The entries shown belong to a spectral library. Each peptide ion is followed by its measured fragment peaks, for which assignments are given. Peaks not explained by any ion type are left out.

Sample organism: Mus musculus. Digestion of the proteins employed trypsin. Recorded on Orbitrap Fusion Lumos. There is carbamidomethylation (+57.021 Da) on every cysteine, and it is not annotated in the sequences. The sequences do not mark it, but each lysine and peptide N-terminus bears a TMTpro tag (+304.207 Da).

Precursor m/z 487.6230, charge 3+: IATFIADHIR
* 110.0711 -> 12 = imm(H)
* 120.0806 -> 95 = imm(F)
* 158.0922 -> 3 = y1-NH3
* 175.1188 -> 27 = y1
* 213.1344 -> 7 = y3^2
* 223.1551 -> 7 = int(HI-CO)
* 251.1500 -> 7 = int(HI)
* 253.0929 -> 8 = int(DH)
* 270.6479 -> 4 = y4^2
* 271.1755 -> 4 = y2-NH3
* 288.2029 -> 12 = y2
* 305.2142 -> 19 = whole tag
* 324.1301 -> 19 = int(ADH)
* 390.3034 -> 21 = a1
* 408.2350 -> 10 = y3-NH3
* 418.2983 -> 64 = b1
* 425.2617 -> 83 = y3
* 437.2139 -> 8 = int(IADH)
* 461.3404 -> 4 = a2
* 489.3353 -> 68 = b2
* 523.2616 -> 5 = y4-NH3
* 540.2885 -> 26 = y4
* 562.3879 -> 8 = a3
* 572.3722 -> 50 = b3-H2O
* 590.3828 -> 83 = b3
* 593.3151 -> 5 = y5-H2O
* 594.2989 -> 9 = y5-NH3
* 611.3254 -> 100 = y5
* 709.4561 -> 16 = a4
* 719.4404 -> 17 = b4-H2O
* 724.4094 -> 41 = y6
* 737.4509 -> 34 = b4
* 871.4772 -> 14 = y7
* 972.5245 -> 4 = y8
* 1043.5604 -> 5 = y9
Estimated confidence: 0.99

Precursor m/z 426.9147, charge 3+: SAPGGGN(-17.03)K
* 115.0501 -> 4 = int(GG)
* 155.0813 -> 10 = int(PG)
* 172.0715 -> 2 = int(GGG)
* 212.1028 -> 7 = int(PGG)
* 269.1241 -> 6 = int(PGGG)
* 305.2142 -> 68 = whole tag
* 364.2512 -> 13 = a1
* 366.1407 -> 1 = int(PGGGN(-17.03))
* 392.2460 -> 79 = b1
* 435.2881 -> 30 = a2
* 445.2726 -> 20 = b2-H2O
* 451.3194 -> 9 = y1
* 463.2831 -> 100 = b2
* 531.3087 -> 1 = y2-NH3
* 548.3348 -> 6 = y2
* 560.3358 -> 1 = b3
* 589.3616 -> 2 = a4
* 599.3467 -> 5 = b4-H2O
* 605.3553 -> 3 = y3
* 617.3569 -> 7 = b4
* 662.3785 -> 2 = y4
* 674.3782 -> 5 = b5
* 719.3997 -> 7 = y5
* 731.3992 -> 5 = b6
Estimated confidence: 0.90

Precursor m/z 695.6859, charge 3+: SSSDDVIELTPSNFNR
* 120.0805 -> 28 = imm(F)
* 158.0921 -> 5 = y1-NH3
* 175.1187 -> 18 = y1
* 215.1388 -> 5 = int(LT)
* 243.1337 -> 6 = int(IE)
* 299.1351 -> 5 = int(PSN)
* 305.2141 -> 29 = whole tag
* 392.2465 -> 10 = b1
* 550.2729 -> 5 = y4
* 637.3052 -> 8 = y5
* 681.3371 -> 9 = b4
* 717.3309 -> 11 = y6-NH3
* 734.3570 -> 59 = y6
* 796.3635 -> 100 = b5
* 835.4055 -> 15 = y7
* 867.4360 -> 5 = a6
* 895.4315 -> 57 = b6
* 948.4877 -> 16 = y8
* 1008.5142 -> 9 = b7
* 1059.5237 -> 7 = y9-H2O
* 1077.5298 -> 12 = y9
* 1137.5579 -> 8 = b8
* 1232.6259 -> 51 = b9-H2O
Estimated confidence: 0.99